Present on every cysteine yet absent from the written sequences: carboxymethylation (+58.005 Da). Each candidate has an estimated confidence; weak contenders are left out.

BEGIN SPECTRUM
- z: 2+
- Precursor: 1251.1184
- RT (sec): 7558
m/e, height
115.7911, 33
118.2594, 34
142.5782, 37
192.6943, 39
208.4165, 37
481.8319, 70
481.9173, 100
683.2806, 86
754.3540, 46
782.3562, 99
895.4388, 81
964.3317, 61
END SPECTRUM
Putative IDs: unassigned
Observed mass: 2500.222 Da

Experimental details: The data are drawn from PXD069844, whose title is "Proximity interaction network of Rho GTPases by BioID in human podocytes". Origin (species): Homo sapiens. Experimental condition: material: immortalized podocytes, streptavidin pulldown; treatment: BioID bait Cdc42; genotype: wild type. Digestion enzyme: trypsin. Data were collected on Orbitrap Fusion.